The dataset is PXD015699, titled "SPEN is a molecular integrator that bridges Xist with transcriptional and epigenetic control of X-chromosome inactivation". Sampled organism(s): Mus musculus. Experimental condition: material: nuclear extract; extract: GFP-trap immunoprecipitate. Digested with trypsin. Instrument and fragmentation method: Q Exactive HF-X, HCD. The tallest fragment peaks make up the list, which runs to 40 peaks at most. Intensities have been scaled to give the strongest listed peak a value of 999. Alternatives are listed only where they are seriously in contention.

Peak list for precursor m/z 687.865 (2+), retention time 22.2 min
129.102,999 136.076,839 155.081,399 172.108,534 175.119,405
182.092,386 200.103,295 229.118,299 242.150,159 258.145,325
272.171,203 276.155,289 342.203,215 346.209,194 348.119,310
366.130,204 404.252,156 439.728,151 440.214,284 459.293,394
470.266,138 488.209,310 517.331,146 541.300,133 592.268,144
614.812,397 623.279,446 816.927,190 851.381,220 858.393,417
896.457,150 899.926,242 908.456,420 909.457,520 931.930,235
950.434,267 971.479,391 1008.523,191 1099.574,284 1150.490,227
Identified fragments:
129.102,y1-H2O
858.393,b7
614.812,b10^2+
971.479,b8
258.145,y2-H2O
488.209,b4
276.155,y2
1099.574,b9
404.252,y3
517.331,y4
Interpretation: RSEDQIELKEK
Assignment confidence: very strong
Modified residues: none | Monoisotopic mass: 1373.7151 Da | Bond coverage: 5 of 10 | Protein match: Regulation of nuclear pre-mRNA domain-containing protein 2 (Rprd2, Q6NXI6) | Location: 220-230 | Organism: Mus musculus | Measured neutral mass: 1373.715 Da | Order not fixed by the main ion series: R1-D4, Q5-E7